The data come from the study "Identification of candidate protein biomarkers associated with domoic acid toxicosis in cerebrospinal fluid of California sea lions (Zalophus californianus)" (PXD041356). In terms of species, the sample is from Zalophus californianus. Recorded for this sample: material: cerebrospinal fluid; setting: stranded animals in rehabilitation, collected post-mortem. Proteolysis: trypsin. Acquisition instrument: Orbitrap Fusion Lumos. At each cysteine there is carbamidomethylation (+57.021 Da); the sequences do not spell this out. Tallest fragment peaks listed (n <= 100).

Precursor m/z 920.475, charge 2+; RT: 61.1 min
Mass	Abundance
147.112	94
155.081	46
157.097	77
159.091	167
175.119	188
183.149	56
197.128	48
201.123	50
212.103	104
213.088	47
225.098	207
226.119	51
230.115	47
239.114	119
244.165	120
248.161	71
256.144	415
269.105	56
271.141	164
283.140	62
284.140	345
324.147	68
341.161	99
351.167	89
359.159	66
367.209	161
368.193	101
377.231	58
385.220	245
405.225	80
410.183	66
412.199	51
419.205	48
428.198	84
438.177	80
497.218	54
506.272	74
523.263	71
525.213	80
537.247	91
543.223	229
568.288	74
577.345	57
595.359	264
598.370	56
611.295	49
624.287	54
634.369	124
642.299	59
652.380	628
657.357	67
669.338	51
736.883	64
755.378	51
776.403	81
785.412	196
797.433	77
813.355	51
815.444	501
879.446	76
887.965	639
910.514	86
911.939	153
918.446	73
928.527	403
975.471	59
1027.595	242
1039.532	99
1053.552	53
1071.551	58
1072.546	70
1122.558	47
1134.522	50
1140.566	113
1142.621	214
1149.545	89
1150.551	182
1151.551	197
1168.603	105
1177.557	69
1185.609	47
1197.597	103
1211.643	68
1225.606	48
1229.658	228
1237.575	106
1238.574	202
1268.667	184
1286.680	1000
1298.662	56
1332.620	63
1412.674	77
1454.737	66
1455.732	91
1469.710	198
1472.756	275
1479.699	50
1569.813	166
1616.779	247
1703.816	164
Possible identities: {"VGNPWGSDVLYGPLHTK": 0.99}
Calculated monoisotopic mass: 1838.9315 Da | Bonds covered: 14 of 16 | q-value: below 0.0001 | Protein: Alpha-aminoadipic semialdehyde dehydrogenase (ALDH7A1, A0A6J2DXX1) | Residues: 359-375
Peak identities: y12 at 1286.680, y6 at 652.380, y7 at 815.444, PW-CO internal at 256.144, y8 at 928.527, PW internal at 284.140, y13 at 1472.756, y5 at 595.359, y3 at 385.220, y9 at 1027.595, PWGSD internal at 543.223, y11 at 1229.658, y10 at 1142.621, y14++ at 785.412, y12-H2O at 1268.667, W immonium at 159.091, y14 at 1569.813, b3 at 271.141, y3-H2O at 367.209, y6-H2O at 634.369, HT internal at 239.114, NP internal at 212.103, b4 at 368.193, PWG internal at 341.161, y1 at 147.112, b5-NH3 at 537.247, b14 at 1455.732, b4-NH3 at 351.167, y8-H2O at 910.514, y14-H2O++ at 776.403, GPLH internal at 405.225, y7-H2O at 797.433, b2 at 157.097, y2 at 248.161, y11-H2O at 1211.643, GSDV internal at 359.159, y13-H2O at 1454.737, y13++ at 736.883, y5-H2O at 577.345, b8 at 813.355, b6 at 611.295, GP internal at 155.081